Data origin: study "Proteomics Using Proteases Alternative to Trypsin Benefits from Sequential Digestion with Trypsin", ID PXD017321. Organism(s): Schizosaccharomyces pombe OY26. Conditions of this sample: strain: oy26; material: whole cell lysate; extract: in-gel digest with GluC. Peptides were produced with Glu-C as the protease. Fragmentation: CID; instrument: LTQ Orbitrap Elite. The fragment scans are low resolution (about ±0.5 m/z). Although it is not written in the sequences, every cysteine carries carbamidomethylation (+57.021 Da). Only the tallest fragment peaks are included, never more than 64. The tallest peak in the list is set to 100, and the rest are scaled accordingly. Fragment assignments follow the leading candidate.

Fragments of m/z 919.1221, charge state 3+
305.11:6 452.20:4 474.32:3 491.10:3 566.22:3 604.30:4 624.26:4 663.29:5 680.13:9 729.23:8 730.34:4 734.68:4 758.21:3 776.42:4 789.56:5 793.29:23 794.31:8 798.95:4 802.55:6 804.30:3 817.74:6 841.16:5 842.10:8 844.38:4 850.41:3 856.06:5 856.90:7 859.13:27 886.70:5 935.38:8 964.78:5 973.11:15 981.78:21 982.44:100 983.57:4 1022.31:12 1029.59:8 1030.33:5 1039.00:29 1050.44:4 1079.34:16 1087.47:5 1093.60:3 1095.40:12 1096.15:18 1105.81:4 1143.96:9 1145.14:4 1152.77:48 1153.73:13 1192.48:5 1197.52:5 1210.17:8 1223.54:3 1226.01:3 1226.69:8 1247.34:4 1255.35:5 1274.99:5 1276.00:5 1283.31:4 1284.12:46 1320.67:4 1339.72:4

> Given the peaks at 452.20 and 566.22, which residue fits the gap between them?
The residue matching the gap of 114.02 is asparagine (N), residue mass 114.04.

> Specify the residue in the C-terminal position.
E (glutamate).

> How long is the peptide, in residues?
Length: 24 residues.

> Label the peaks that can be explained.
935.38 [y8] | 1050.44 [y9 +D] | 1339.72 [y12 +SSD] | 982.44 [y18++] | 1039.00 [y19++ +I] | 1095.40 [y20++ +N] | 1152.77 [y21++ +N] | 1226.01 [y22++ +F] | 1284.12 [y23++ +D] | 305.11 [b2 +[Acetyl]-M[Oxidation]D] | 452.20 [b3 +F] | 566.22 [b4 +N] | 680.13 [b5 +N] | 793.29 [b6 +I] | 1255.35 [b22++] | 604.30 [y5-H2O] | 973.11 [y18-H2O++] | 1143.96 [y21-H2O++ or y21-NH3++] | 794.31 [b6 isotope]

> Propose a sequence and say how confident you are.
[Acetyl]-M[Oxidation]DFNNIPLATIKSSDDKGKDFIVE [high]